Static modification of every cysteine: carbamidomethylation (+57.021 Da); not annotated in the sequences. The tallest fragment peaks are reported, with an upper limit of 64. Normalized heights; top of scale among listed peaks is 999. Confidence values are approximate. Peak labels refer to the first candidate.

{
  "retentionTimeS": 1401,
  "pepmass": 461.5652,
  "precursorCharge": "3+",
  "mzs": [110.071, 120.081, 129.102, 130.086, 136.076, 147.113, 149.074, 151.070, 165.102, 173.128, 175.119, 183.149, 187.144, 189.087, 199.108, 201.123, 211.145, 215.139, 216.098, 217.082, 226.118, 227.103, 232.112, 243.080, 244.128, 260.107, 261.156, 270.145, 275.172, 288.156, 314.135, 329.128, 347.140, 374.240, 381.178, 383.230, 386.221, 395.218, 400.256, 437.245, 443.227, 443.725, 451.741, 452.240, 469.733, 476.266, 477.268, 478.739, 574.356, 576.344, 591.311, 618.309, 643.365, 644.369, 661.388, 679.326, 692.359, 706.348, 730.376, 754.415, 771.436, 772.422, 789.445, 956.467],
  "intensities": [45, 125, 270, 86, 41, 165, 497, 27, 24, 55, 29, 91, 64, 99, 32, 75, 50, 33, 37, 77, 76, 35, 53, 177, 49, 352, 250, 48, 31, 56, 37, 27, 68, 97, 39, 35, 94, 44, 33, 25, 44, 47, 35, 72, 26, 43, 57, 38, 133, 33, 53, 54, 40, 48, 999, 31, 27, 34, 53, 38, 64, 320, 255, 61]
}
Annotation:
m/z 147.11: y(1) +K
m/z 400.26: y(4) +GPV
m/z 730.38: y(7) +SNE
m/z 956.47: y(9) +PE
m/z 478.74: y(9)++
m/z 217.08: b(2) +SE
m/z 314.14: b(3) +P
m/z 129.10: y(1)-H2O
m/z 130.09: y(1)-NH3
m/z 383.23: y(4)-NH3
m/z 469.73: y(9)-H2O++
m/z 189.09: a(2)
Leading candidate: SEPIPESNEGPVK
Confidence: 0.90
Modifications: none
Elemental formula: C59H95N15O23
Intensity explained: 16%
Bond coverage: 6 of 12
Protein: Protein disulfide-isomerase A3 (Pdia3, P27773)
Residues: 367-379
Taxon: Mus musculus
Residues whose order the peaks leave open: S1-E2, P5-E6, S7-E9, G10-V12
Looks chimeric with: MQSLSLNK, charge 2, m/z 460.75; its peaks: b(2) 260.11, y(2) 261.16, b(3) 347.14, y(3) 374.24, y(5) 574.36, y(6) 661.39, y(7) 789.45

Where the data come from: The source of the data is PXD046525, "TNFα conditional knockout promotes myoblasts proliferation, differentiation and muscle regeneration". The biological material was derived from Mus musculus. The sample: material: primary myoblasts; genotype: floxed control (Tnf flox); time: 2 days differentiation; extract: cytoplasmic protein fraction. Digestion was done with trypsin. Mass spectrometer Orbitrap Exploris 480, fragmentation HCD.